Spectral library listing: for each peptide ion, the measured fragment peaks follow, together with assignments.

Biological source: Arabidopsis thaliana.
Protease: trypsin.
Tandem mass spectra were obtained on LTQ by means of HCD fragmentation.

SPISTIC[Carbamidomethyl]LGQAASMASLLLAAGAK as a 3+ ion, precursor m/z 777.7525
101.071 55 immonium Q
104.053 130 immonium M
111.044 104
113.059 87
115.076 37
120.081 141
129.102 42 y(1)-H2O
131.070 125
133.085 999
136.075 62
137.059 66
147.101 53
147.113 71 y(1)
155.069 117
175.096 57
177.111 310
185.091 50 b(2)
186.086 91
199.098 43
199.132 352
212.103 59
221.138 53
227.199 146
239.147 54
263.139 39
275.171 97 y(3)
283.176 47
298.175 94 b(3)
299.172 52 int LGQ
346.207 131 y(4)
383.278 140
401.288 141
417.244 164 y(5)
465.238 61
468.242 51 b(5)-H2O
529.265 65
530.331 151 y(6)
564.787 237
581.330 57 b(6)-H2O
599.339 65 b(6)
600.307 53
634.817 45
635.311 47
643.412 183 y(7)
644.424 70
734.947 50
735.951 142
756.503 74 y(8)
759.357 70
760.389 53
768.970 50
769.454 59
779.511 55
843.527 239 y(9)
872.455 85 b(8)
914.564 183 y(10)
1045.601 61 y(11)
1046.619 38
1057.525 58 b(10)
1128.583 39
1132.636 112 y(12)
1203.671 53 y(13)
1240.700 53
1268.631 53 b(13)-H2O
P(correct): 99%

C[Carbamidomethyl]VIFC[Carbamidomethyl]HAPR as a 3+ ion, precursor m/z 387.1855
101.071 111
110.071 39 immonium H
115.086 29
120.080 92 immonium F
127.086 31
129.102 101
130.085 33
132.102 44
133.042 35 a(1)
133.085 475
136.075 125
145.097 967
147.113 74
158.092 54 y(1)-NH3
169.133 74
171.149 50
173.091 475
175.118 999 y(1)
177.112 254
185.164 141
187.107 86
187.143 194
197.128 84
199.179 36
200.139 36
201.122 50
213.159 171
215.138 107
221.091 30
221.137 32
229.117 29
232.111 72 a(2)
256.128 71
257.159 52
260.195 38
271.176 67
272.171 32 y(2)
274.139 66
288.202 120
292.197 35
314.205 30
327.200 32
327.718 154
334.706 30
343.207 33 y(3)
347.714 53
352.233 128
370.244 180
371.226 379
378.241 72
394.184 43 y(6)++
428.285 37
434.218 31
480.266 41 y(4)
500.353 317
545.285 34
547.299 61
557.376 32
575.337 37
601.401 877
611.383 37
654.429 34
662.331 66
672.438 107
P(correct): 90%

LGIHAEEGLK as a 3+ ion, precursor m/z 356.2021
101.072 33
102.055 35 immonium E
110.071 276 immonium H
117.102 249
120.081 531
129.102 304 y(1)-H2O
130.086 197 y(1)-NH3
136.075 113
143.118 182 a(2)
147.113 365 y(1)
156.076 55
157.133 62
158.092 34
166.086 34
169.097 39
171.112 48 b(2)
175.119 351
183.113 63
183.149 91
185.164 511
194.081 52
197.128 40
199.180 54
200.139 79
201.123 64
209.104 46
211.107 190
211.143 87
213.159 330
228.134 349
234.145 71
244.165 80
260.196 86 y(2)
263.122 33
271.177 78
272.172 39
285.010 67
286.010 139
287.006 67
288.203 98
290.161 49
298.697 221
308.171 75
317.218 59 y(3)
327.204 35
359.028 66
369.188 56
386.214 440
387.271 259
392.203 362 y(7)++
449.237 32
459.737 55
477.254 101 y(9)++
486.339 999
487.261 33
499.298 490
562.345 41
575.304 35 y(5)
597.371 239
614.397 318
637.293 44
646.340 149 y(6)
694.312 36
783.407 52
P(correct): 99%

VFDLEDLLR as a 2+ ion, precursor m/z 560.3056
110.071 25
111.044 115
113.060 74
120.081 999 immonium F
129.054 26
129.102 55
130.086 24
131.070 73
133.086 908
136.075 65
137.059 54
147.113 40
151.096 35
155.070 118
159.091 32
160.042 24
166.086 48
169.133 26
173.080 61
173.128 95
175.096 34
175.118 179 y(1)
177.112 208
178.053 87
185.164 38
187.142 26
192.014 43
195.123 47
197.128 27
199.095 40
201.123 101 int DL-CO
210.025 129
215.139 24
217.103 32
219.149 896 a(2)
221.137 26
223.107 28
227.175 25 int LL
229.118 60 int DL
235.106 45 int FD-CO
239.149 65
243.124 32
247.144 203 b(2)
261.130 24
263.102 92 int FD
272.149 158
283.174 43
288.201 33 y(2)
305.157 25
313.186 42
316.149 27
327.200 26
331.173 26
358.157 29 int DLE
362.170 210 b(3)
401.286 192 y(3)
473.185 31 int DLED
516.314 176 y(4)
525.287 28
645.356 247 y(5)
758.439 316 y(6)
856.445 43 y(7)-NH3
873.465 858 y(7)
1020.533 216 y(8)
P(correct): 99%